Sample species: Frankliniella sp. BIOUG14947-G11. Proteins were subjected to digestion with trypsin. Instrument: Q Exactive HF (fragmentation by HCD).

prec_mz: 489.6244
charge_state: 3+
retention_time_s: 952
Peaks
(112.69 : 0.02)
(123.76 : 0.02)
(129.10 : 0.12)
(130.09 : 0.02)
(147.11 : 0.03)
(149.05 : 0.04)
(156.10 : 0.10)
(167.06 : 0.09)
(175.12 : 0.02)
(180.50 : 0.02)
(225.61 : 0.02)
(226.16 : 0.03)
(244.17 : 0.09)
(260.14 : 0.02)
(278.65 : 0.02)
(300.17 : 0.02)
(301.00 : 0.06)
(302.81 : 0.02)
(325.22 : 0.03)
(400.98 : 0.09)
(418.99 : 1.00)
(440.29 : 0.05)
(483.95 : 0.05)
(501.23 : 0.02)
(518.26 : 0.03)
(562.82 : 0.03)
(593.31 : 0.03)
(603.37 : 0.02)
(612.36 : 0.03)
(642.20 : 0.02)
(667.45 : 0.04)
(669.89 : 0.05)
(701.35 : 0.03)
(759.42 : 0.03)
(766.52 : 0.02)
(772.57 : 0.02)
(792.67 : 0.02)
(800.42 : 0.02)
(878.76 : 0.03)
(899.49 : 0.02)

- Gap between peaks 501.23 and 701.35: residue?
  For a gap of 200.12, the match is lysine (K) with lactylation, with residue mass 200.12.

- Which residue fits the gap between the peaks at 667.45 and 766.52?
  That is a gap of 99.07, so it matches valine (V) (residue mass 99.07).

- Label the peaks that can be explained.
  129.10: y1-18, 130.09: y1-17, 147.11: y1, 226.16: y2-18, 244.17: y2, 325.22: y3-18, 440.29: y4, 483.95: p-17^3, 501.23: b5, 562.82: b10^2, 603.37: y11-18^2, 612.36: b11^2, 667.45: y6, 669.89: y12^2, 701.35: b6, 766.52: y7, 800.42: b7, 899.49: b8

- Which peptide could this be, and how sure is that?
  KDEGAK(lac)VVKPVPK
Assignment confidence: 90%

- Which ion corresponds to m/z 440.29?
  m/z 440.29 is assigned as y4, that is, the last 4 residues (PVPK), charge 1+.

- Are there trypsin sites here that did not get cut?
  1 missed: after K1.

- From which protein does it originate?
  Fatty acid synthase (LOC127751615, A0A9C6X906, Frankliniella occidentalis), residues 1761 to 1773 (shared; other genes: 1).

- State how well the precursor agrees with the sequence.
  Calculation gives m/z 489.6241, hence an error of +0.6 ppm.